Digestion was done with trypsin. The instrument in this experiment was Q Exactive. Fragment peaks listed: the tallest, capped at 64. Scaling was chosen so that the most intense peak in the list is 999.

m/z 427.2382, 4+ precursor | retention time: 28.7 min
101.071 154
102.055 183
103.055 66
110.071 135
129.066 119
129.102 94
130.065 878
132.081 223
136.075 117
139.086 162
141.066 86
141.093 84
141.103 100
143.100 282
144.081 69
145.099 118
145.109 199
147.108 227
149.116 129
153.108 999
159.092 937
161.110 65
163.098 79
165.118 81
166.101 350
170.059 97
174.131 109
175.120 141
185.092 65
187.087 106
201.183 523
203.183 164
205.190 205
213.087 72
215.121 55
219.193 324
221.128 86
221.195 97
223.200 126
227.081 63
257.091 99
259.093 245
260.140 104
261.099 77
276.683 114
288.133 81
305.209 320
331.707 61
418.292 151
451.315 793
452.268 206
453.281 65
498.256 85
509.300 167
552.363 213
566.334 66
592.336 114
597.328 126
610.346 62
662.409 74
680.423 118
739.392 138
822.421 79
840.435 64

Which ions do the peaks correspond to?
102.055 immonium E, 159.092 immonium W, 276.683 y2^2, 305.209 cleaved tag, 331.707 y4-H2O^2, 451.315 y1, 509.300 b2, 552.363 y2, 592.336 b3-H2O, 610.346 b3, 662.409 y4-H2O, 680.423 y4, 739.392 b4, 822.421 b5-H2O, 840.435 b5

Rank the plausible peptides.
* (+304.21)-FGTETWGATK(+304.21), high, 99%